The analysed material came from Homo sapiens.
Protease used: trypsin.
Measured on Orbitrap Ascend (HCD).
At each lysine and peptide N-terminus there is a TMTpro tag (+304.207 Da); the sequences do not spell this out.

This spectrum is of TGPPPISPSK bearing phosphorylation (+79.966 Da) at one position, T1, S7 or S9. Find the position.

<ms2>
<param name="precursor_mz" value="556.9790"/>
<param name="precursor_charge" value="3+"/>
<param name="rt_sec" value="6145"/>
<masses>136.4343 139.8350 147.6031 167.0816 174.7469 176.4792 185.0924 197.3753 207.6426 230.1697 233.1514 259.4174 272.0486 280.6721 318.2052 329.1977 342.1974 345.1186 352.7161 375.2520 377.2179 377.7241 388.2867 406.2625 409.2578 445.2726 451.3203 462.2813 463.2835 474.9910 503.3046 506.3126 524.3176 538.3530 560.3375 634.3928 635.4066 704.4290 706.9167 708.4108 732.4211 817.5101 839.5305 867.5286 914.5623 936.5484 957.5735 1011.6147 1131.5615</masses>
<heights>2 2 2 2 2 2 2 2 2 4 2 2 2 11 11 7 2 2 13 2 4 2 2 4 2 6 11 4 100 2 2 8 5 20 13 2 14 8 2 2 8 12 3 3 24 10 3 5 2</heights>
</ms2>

S7 carries the modification: TGPPPIS(ph)PSK. There is a fit between y_3 2+ at 318.2052, y_2 at 538.3530 and y_3 at 635.4066 and S7, and none between y_3 2+ at 318.2052, y_2 at 538.3530 and y_3 at 635.4066 and S9. Agreement with b_1 at 406.2625, b_2 at 463.2835 and b_3 at 560.3375 is found for S7 but not for T1.

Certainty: confident, 99%
Interpreted peaks: 167.0816 (internal PS-H2O); 185.0924 (internal PS); 318.2052 (y_3 2+); 352.7161 (y_4-H3PO4 2+); 406.2625 (b_1); 409.2578 (y_5-H3PO4 2+); 445.2726 (b_2-H2O); 451.3203 (y_1); 463.2835 (b_2); 506.3126 (y_7-H3PO4 2+); 524.3176 (precursor-H3PO4 3+); 538.3530 (y_2); 560.3375 (b_3); 635.4066 (y_3); 704.4290 (y_4-H3PO4); 817.5101 (y_5-H3PO4); 839.5305 (a_6); 867.5286 (b_6); 914.5623 (y_6-H3PO4); 936.5484 (b_7-H3PO4); 1011.6147 (y_7-H3PO4)